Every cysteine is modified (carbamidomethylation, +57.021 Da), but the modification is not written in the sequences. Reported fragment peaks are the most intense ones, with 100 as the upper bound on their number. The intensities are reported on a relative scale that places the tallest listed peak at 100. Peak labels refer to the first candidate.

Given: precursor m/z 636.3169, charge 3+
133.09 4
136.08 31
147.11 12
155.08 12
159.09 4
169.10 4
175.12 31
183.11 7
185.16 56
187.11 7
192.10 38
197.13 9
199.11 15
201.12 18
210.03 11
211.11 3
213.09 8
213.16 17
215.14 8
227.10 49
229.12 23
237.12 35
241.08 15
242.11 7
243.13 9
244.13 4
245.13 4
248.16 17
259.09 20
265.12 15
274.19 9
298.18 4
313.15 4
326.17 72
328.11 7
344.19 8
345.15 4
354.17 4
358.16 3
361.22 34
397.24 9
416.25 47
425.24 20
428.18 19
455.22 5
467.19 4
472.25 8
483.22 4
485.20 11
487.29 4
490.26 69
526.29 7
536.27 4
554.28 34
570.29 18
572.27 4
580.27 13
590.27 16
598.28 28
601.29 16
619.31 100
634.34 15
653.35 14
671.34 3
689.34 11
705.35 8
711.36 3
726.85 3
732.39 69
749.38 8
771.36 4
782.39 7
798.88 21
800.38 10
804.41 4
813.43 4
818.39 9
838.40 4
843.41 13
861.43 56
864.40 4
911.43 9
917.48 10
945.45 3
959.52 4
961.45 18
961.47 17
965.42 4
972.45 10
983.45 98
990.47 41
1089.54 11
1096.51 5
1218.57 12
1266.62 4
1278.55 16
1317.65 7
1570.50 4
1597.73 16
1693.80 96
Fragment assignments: 175.12 is y1+ +R | 274.19 is y2+ +V | 361.22 is y3+ +S | 490.26 is y4+ +E | 619.31 is y5+ +E | 732.39 is y6+ +L | 861.43 is y7+ +E | 990.47 is y8+ +E | 1089.54 is y9+ +V | 1218.57 is y10+ +E | 1317.65 is y11+ +V | 265.12 is b2+ +YT | 689.34 is b6+ | 818.39 is b7+ +E | 344.19 is y3-NH3+ | 472.25 is y4-H2O+ | 601.29 is y5-H2O+ | 843.41 is y7-H2O+ | 536.27 is y9-H2O++ | 572.27 is b5-H2O+ | 671.34 is b6-H2O+ | 800.38 is b7-H2O+ | 237.12 is a2+ | 326.17 is PEV internal | 358.16 is EVE internal | 425.24 is PEVV internal | 554.28 is PEVVE internal | 653.35 is PEVVEV internal | 136.08 is imm(Y)
Assignment: YTPEVVEVEELEESVR, probability 99%
Modifications: none
Formula: C83H131N19O32
Calculated mass: 1905.9208 Da
Mass error: +4.3 ppm
Backbone bonds with an ion: 12 of 15
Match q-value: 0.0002
Protein's organism: Verticillium dahliae
Neutral mass: 1905.929 Da
Specificity: one end was not made by the enzyme
Order not shown by the fragments: Y1-T2, P3-V5

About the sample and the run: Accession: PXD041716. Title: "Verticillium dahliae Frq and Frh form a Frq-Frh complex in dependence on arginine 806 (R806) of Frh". Source organism: Verticillium dahliae JR2. Peptides were produced with trypsin as the protease. Acquisition was done on Q Exactive HF. Multiply charged fragments may be listed at their singly charged m/z, since the data were charge-deconvoluted.